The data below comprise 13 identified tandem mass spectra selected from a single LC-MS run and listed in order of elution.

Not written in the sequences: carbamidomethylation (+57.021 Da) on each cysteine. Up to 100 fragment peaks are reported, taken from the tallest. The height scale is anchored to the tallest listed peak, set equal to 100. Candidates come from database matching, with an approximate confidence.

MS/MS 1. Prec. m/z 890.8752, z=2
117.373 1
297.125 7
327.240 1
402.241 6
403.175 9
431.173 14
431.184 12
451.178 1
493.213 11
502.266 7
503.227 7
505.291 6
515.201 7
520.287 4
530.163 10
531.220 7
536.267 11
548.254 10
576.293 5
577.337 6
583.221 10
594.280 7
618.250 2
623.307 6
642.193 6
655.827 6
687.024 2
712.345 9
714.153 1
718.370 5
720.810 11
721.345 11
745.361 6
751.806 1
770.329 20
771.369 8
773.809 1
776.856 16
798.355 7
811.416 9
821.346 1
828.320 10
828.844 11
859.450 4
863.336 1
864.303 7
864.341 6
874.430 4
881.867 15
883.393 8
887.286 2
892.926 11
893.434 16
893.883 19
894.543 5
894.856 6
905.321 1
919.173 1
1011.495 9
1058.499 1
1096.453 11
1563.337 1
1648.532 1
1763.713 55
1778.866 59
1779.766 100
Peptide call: QEICSMNPNYMEHK
Confidence in the match: high, 90%
Mass error: -1.1 ppm; Organism: Saccharomyces cerevisiae; Observed mass: 1779.736 Da
Labelled peaks: {"503.227": "a4", "531.220": "b4", "618.250": "b5", "821.346": "y6", "863.336": "b7", "881.867": "precursor-H2O²⁺"}

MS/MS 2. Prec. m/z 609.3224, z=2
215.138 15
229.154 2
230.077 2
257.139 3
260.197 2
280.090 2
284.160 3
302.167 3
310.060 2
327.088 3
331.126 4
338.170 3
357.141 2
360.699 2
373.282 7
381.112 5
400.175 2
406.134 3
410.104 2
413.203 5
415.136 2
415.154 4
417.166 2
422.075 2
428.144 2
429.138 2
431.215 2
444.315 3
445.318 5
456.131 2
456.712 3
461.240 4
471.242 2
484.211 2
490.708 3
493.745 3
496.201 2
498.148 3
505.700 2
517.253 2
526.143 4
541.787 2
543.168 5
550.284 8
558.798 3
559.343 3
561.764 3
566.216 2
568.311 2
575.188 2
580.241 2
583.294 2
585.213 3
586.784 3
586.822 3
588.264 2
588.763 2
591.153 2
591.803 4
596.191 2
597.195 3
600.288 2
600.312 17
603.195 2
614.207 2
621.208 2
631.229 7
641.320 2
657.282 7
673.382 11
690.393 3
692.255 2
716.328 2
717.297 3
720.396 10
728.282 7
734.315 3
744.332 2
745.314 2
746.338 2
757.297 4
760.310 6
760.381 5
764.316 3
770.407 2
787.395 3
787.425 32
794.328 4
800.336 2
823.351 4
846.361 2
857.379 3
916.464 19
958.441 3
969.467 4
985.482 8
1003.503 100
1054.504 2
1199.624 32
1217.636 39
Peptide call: TLSENNDALLK
Confidence in the match: very high, 99%
Mass error: +0.3 ppm; Organism: Saccharomyces cerevisiae; Observed mass: 1216.630 Da
Labelled peaks: {"215.138": "b2", "230.077": "int. ND", "260.197": "y2", "284.160": "b3-H2O", "302.167": "b3", "331.126": "int. SEN", "373.282": "y3", "413.203": "b4-H2O", "415.154": "int. NNDA", "431.215": "b4", "444.315": "y4", "493.745": "y9-NH3²⁺", "550.284": "y10-NH3²⁺", "558.798": "y10²⁺", "559.343": "y5", "600.312": "precursor-H2O²⁺", "673.382": "y6", "757.297": "b7-NH3", "770.407": "y7-NH3", "787.425": "y7", "916.464": "y8", "958.441": "b9", "985.482": "y9-H2O", "1003.503": "y9", "1054.504": "b10-NH3", "1217.636": "precursor"}

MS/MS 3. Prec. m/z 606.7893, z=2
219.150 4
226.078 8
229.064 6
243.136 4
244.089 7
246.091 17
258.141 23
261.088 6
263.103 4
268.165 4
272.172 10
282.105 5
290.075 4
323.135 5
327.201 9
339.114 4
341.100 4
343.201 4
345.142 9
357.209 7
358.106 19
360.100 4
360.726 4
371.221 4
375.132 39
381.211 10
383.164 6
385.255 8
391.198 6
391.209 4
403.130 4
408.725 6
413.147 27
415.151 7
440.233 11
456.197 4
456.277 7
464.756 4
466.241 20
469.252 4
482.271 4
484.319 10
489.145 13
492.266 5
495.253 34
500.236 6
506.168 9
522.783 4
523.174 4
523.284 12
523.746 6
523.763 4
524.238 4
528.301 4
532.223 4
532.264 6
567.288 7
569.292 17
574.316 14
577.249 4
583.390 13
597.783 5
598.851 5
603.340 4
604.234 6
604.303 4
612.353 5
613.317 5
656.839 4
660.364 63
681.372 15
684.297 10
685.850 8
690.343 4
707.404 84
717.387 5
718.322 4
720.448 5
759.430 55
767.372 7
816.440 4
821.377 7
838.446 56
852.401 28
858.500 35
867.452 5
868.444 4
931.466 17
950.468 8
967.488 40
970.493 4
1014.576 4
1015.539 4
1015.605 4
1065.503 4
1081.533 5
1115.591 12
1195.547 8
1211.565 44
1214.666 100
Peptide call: MNEMVLNYAK
Confidence in the match: very high, 99%
Mass error: -3.1 ppm; Organism: Saccharomyces cerevisiae; Observed mass: 1211.564 Da
Labelled peaks: {"229.064": "b2-NH3", "246.091": "b2", "327.201": "int. VLN", "358.106": "b3-NH3", "375.132": "b3", "381.211": "y3", "391.198": "int. LNY", "489.145": "b4-NH3", "495.253": "y4", "506.168": "b4", "532.264": "y9-H2O²⁺", "597.783": "precursor-H2O²⁺", "707.404": "y6", "718.322": "b6", "838.446": "y7", "950.468": "y8-NH3", "967.488": "y8", "1081.533": "y9"}

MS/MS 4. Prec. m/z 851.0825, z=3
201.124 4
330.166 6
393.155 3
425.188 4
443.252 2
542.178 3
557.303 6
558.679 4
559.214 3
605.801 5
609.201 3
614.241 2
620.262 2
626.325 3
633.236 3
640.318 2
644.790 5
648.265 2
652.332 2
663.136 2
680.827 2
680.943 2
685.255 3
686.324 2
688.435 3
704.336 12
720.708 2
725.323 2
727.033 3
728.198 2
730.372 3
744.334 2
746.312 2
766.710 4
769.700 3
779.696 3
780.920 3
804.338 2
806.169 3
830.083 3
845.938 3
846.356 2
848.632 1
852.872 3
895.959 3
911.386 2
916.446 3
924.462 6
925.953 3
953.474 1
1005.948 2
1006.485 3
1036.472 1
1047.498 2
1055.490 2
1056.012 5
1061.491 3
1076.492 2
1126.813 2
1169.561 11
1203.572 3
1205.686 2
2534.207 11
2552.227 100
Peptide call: TIDLNM[Oxidation]GTETPLTENHENPIPAK
Confidence in the match: high, 90%
Mass error: -0.6 ppm; Organism: Saccharomyces cerevisiae; Observed mass: 2550.226 Da
Labelled peaks: {"201.124": "y2-NH3", "330.166": "b3", "443.252": "b4", "557.303": "b5", "686.324": "b6-H2O", "704.336": "b6", "730.372": "y13²⁺", "744.334": "b7-NH3", "780.920": "y14²⁺", "895.959": "y16²⁺", "924.462": "y17²⁺"}

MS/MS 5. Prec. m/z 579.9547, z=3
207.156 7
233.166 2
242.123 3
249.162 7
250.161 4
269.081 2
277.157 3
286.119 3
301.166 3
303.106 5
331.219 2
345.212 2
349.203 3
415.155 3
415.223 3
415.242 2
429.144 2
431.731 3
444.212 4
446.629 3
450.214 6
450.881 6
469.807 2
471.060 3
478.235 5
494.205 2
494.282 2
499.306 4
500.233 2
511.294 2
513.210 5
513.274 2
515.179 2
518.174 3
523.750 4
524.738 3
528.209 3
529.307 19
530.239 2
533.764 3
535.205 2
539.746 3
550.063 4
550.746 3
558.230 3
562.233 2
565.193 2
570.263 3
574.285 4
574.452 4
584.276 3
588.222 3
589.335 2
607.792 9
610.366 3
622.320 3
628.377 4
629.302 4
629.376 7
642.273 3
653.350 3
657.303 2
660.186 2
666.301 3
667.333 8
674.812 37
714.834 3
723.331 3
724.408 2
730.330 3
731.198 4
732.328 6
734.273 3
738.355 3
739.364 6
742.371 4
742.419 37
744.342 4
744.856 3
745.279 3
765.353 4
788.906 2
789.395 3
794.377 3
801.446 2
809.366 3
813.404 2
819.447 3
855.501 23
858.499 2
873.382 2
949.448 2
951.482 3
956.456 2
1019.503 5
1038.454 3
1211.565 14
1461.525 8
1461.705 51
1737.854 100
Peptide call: YIIHFDSISSEDRR
Confidence in the match: high, 90%
Mass error: -3.4 ppm; Organism: Saccharomyces cerevisiae; Observed mass: 1736.842 Da
Labelled peaks: {"249.162": "a2", "277.157": "b2", "331.219": "y2", "431.731": "y7²⁺", "450.214": "y11³⁺", "523.750": "y9-H2O²⁺", "574.285": "precursor-NH3³⁺", "666.301": "y11-NH3²⁺", "674.812": "y11²⁺", "732.328": "y6-NH3", "789.395": "b6", "1211.565": "y10", "1461.705": "y12", "1737.854": "precursor"}

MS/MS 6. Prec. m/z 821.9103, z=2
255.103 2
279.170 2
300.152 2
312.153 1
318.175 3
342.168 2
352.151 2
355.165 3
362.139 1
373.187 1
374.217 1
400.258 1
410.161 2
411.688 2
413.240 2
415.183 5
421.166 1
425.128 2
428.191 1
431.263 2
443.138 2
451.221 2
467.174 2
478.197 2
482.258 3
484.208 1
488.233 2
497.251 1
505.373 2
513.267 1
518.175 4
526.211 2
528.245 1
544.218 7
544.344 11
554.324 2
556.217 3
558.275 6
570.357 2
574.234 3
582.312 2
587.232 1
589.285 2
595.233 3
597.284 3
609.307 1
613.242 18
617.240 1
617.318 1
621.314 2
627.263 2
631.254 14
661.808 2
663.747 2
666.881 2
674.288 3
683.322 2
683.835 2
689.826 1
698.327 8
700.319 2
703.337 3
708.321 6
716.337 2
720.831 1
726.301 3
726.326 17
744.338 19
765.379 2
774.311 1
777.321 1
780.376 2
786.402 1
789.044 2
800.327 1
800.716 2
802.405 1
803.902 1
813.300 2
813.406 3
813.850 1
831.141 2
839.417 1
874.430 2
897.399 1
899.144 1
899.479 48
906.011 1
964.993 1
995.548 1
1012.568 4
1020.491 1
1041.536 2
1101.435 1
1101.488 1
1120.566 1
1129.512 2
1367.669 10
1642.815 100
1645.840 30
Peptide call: LGEDESIPEEIINGK
Confidence in the match: very high, 99%
Mass error: -2.3 ppm; Organism: Saccharomyces cerevisiae; Observed mass: 1641.806 Da
Labelled peaks: {"300.152": "b3", "318.175": "y3", "415.183": "b4", "431.263": "y4", "526.211": "b5-H2O", "544.218": "b5", "544.344": "y5", "582.312": "int. PEEII", "613.242": "b6-H2O", "631.254": "b6", "726.326": "b7-H2O", "744.338": "b7", "765.379": "y14²⁺", "813.406": "precursor-NH3²⁺", "899.479": "y8", "995.548": "y9-NH3", "1012.568": "y9", "1642.815": "precursor"}

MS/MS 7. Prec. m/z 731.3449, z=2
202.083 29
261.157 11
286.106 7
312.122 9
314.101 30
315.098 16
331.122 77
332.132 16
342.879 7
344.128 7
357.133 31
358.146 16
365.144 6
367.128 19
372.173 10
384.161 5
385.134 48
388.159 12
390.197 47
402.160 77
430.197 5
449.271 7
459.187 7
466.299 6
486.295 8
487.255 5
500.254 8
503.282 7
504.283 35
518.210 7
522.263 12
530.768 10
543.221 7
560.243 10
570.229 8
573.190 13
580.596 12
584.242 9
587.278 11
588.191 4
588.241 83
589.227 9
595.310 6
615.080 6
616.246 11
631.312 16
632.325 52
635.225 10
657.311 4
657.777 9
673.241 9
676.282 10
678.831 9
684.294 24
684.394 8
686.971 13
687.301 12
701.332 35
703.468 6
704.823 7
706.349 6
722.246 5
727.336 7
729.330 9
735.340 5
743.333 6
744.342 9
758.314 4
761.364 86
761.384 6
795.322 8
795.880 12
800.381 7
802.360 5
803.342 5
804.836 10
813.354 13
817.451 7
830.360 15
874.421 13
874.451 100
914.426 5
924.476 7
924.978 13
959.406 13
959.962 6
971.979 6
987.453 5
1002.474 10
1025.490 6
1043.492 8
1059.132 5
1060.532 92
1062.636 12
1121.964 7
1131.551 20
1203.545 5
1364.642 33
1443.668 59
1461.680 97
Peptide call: SNEAWLEELENK
Confidence in the match: very high, 99%
Mass error: -2.1 ppm; Organism: Saccharomyces cerevisiae; Observed mass: 1460.675 Da
Labelled peaks: {"202.083": "b2", "261.157": "y2", "314.101": "b3-NH3", "331.122": "b3", "385.134": "b4-NH3", "390.197": "y3", "402.160": "b4", "503.282": "y4", "522.263": "y8-NH3²⁺", "530.768": "y8²⁺", "560.243": "a5", "570.229": "b5-H2O", "588.241": "b5", "632.325": "y5", "678.831": "y11-H2O²⁺", "684.294": "b6-NH3", "701.332": "b6", "744.342": "y6-NH3", "761.364": "y6", "813.354": "b7-NH3", "830.360": "b7", "874.451": "y7", "959.406": "b8", "1043.492": "y8-NH3", "1060.532": "y8", "1131.551": "y9", "1461.680": "precursor"}

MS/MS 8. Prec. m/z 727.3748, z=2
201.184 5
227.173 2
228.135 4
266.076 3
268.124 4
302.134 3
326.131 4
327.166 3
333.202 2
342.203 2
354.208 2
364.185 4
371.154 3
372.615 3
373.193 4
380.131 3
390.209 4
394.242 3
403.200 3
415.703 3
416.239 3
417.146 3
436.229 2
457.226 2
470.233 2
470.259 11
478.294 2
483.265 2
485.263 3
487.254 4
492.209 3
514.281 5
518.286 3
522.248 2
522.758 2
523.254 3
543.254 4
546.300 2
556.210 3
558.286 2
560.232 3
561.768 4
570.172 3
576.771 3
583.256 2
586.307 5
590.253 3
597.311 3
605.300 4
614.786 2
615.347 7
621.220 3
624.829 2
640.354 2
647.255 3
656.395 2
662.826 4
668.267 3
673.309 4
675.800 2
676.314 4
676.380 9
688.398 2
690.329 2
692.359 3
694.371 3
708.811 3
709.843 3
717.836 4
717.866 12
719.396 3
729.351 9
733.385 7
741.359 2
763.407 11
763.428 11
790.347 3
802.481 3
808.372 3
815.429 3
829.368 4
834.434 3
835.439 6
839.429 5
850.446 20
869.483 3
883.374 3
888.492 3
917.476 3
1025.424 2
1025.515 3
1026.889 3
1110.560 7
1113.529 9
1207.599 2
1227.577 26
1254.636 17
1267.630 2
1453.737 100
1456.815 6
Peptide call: LLDDFSSSLTIDK
Confidence in the match: high, 90%
Mass error: +0.2 ppm; Organism: Saccharomyces cerevisiae; Observed mass: 1452.735 Da
Labelled peaks: {"227.173": "b2", "342.203": "b3", "457.226": "b4", "673.309": "b6-H2O", "676.380": "y6", "763.428": "y7", "850.446": "y8", "1227.577": "y11", "1453.737": "precursor"}

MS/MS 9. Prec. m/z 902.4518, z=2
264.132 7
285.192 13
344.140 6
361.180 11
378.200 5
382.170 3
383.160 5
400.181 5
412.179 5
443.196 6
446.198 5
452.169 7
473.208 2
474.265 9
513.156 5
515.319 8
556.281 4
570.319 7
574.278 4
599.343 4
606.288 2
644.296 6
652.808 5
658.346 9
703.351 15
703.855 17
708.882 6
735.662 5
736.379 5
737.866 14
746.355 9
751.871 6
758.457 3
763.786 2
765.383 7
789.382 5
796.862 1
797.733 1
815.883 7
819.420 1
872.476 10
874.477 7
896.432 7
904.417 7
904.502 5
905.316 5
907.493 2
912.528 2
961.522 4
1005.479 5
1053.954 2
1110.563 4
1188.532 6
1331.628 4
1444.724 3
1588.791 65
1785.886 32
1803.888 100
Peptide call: NTPSPFSNSDGLLLGER
Confidence in the match: high, 90%
Mass error: +5.1 ppm; Organism: Saccharomyces cerevisiae; Observed mass: 1802.889 Da
Labelled peaks: {"361.180": "y3", "382.170": "b4-H2O", "400.181": "b4", "446.198": "int. PFSN", "474.265": "y4", "570.319": "y5-NH3", "644.296": "b6", "737.866": "y14-NH3²⁺", "872.476": "y8", "1588.791": "y15", "1803.888": "precursor"}

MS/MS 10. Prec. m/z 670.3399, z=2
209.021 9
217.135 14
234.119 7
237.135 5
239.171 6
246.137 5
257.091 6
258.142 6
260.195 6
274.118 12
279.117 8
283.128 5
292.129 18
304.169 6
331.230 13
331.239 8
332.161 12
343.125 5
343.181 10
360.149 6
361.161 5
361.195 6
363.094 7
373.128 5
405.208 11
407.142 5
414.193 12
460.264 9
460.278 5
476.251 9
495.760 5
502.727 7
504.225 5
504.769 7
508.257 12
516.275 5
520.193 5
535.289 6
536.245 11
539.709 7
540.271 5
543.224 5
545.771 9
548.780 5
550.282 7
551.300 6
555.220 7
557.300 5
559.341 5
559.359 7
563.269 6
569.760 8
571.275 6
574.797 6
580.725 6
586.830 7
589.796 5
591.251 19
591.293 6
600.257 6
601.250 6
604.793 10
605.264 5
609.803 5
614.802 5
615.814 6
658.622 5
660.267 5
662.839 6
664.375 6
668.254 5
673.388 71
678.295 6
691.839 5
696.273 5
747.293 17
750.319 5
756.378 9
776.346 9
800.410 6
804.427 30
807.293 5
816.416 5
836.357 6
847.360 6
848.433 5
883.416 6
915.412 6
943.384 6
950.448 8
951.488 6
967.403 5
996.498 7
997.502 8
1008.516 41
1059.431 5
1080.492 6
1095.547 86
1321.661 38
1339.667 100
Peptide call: LMSGFMNVEALK
Confidence in the match: very high, 99%
Mass error: -1.7 ppm; Organism: Saccharomyces cerevisiae; Observed mass: 1338.665 Da
Labelled peaks: {"217.135": "a2", "260.195": "y2", "274.118": "int. SGF-H2O", "292.129": "int. SGF", "304.169": "a3", "331.230": "y3", "332.161": "b3", "460.278": "y4", "476.251": "y8²⁺", "495.760": "y9-H2O²⁺", "504.769": "y9²⁺", "508.257": "a5", "536.245": "b5", "559.341": "y5", "604.793": "y11-H2O²⁺", "673.388": "y6", "804.427": "y7", "951.488": "y8", "1008.516": "y9", "1080.492": "b10", "1095.547": "y10", "1339.667": "precursor"}

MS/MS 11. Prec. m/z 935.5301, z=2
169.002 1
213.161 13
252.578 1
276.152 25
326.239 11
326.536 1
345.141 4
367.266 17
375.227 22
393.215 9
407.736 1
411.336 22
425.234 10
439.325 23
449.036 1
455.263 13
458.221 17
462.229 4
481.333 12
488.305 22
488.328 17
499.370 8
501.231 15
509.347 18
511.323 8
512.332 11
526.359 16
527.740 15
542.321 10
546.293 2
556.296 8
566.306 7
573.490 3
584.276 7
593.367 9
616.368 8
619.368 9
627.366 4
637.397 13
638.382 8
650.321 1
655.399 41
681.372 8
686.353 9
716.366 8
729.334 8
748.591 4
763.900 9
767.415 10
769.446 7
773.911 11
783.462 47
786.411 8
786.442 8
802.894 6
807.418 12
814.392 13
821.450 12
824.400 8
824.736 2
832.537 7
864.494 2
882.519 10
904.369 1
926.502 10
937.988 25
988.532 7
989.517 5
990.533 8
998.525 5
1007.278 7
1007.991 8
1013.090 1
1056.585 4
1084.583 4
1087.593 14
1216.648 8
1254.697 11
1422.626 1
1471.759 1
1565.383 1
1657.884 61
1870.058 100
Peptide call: LVLISEQVDSGIQLVEK
Confidence in the match: very high, 99%
Mass error: -0.1 ppm; Organism: Saccharomyces cerevisiae; Observed mass: 1869.046 Da
Labelled peaks: {"213.161": "b2", "276.152": "y2", "326.239": "b3", "345.141": "int. SEQ", "375.227": "y3", "439.325": "b4", "458.221": "int. ISEQ", "488.305": "y4", "526.359": "b5", "616.368": "y5", "637.397": "b6-H2O", "655.399": "b6", "716.366": "y13²⁺", "763.900": "y14-H2O²⁺", "769.446": "y7-NH3", "783.462": "b7", "882.519": "b8", "926.502": "precursor-H2O²⁺", "988.532": "y9", "1056.585": "a10", "1084.583": "b10", "1087.593": "y10", "1254.697": "b12", "1657.884": "y15"}

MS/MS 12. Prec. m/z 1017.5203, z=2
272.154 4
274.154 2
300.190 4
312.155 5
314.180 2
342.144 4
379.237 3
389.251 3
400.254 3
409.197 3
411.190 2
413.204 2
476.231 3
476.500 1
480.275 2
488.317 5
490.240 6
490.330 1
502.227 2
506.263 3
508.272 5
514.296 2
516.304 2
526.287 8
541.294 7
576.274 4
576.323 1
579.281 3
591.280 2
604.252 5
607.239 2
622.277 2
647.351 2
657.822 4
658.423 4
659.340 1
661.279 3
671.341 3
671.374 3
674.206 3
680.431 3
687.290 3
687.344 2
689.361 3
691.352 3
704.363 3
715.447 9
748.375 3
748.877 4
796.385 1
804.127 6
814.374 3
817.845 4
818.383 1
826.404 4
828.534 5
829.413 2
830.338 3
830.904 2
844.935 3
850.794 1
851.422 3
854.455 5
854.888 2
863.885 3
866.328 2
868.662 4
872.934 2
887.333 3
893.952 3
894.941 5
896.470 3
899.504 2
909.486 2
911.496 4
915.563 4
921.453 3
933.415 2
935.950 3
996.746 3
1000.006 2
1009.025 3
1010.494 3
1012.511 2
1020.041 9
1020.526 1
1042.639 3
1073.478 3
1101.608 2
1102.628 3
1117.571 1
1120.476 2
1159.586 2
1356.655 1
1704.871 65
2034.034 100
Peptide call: ESLPVYEDGESLGGIVTLR
Confidence in the match: very high, 99%
Mass error: -2.8 ppm; Organism: Saccharomyces cerevisiae; Observed mass: 2033.026 Da
Labelled peaks: {"312.155": "b3-H2O", "389.251": "y3", "488.317": "y4", "508.272": "b5-H2O", "514.296": "y10-NH3²⁺", "526.287": "b5", "658.423": "y6", "661.279": "int. PVYEDG", "671.341": "b6-H2O", "689.361": "b6", "715.447": "y7", "818.383": "b7", "828.534": "y8", "909.486": "y17²⁺", "915.563": "y9", "933.415": "b8", "1009.025": "precursor-NH3²⁺", "1101.608": "y11", "1704.871": "y16", "2034.034": "precursor"}

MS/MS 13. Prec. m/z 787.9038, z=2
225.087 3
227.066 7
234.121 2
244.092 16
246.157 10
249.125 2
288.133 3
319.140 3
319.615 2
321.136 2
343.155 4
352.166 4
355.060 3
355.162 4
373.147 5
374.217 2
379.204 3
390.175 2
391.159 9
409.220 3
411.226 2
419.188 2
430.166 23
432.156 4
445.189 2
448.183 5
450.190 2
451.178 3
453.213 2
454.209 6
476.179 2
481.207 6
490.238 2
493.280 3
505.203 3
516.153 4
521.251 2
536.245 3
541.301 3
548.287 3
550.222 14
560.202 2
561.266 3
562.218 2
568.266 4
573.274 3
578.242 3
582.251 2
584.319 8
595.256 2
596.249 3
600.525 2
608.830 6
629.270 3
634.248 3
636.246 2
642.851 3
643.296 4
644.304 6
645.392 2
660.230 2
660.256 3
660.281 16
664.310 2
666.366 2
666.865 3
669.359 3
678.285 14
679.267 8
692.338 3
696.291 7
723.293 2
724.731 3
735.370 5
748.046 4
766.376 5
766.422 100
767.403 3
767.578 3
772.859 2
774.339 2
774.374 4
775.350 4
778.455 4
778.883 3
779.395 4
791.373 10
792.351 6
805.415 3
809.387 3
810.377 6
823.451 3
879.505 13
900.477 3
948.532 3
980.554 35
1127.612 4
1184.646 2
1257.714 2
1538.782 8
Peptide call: ENFGFTIPIFYAR
Confidence in the match: very high, 99%
Mass error: +0.1 ppm; Organism: Saccharomyces cerevisiae; Observed mass: 1573.793 Da
Labelled peaks: {"227.066": "b2-NH3", "244.092": "b2", "246.157": "y2", "249.125": "int. FT", "319.140": "int. NFG", "352.166": "int. FGF", "373.147": "b3-H2O", "391.159": "b3", "409.220": "y3", "430.166": "b4-H2O", "448.183": "b4", "453.213": "int. FGFT", "584.319": "y10-NH3²⁺", "595.256": "b5", "666.366": "y11²⁺", "666.865": "y11²⁺+i", "669.359": "y5", "678.285": "b6-H2O", "679.267": "b6-NH3", "696.291": "b6", "766.422": "y6", "778.883": "precursor-H2O²⁺", "779.395": "precursor-NH3²⁺", "791.373": "b7-H2O", "792.351": "b7-NH3", "809.387": "b7", "879.505": "y7", "980.554": "y8", "1127.612": "y9", "1184.646": "y10"}

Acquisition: The analysed material came from Saccharomyces cerevisiae. Vacuoles were isolated from wild-type and vps35 deletion Saccharomyces cerevisiae grown to stationary phase and analysed by label-free proteomics. The aim was to identify retromer cargoes that accumulate in vacuoles when the retromer subunit Vps35 is missing. Proteins were proteolysed with trypsin. The instrument used was timsTOF Pro.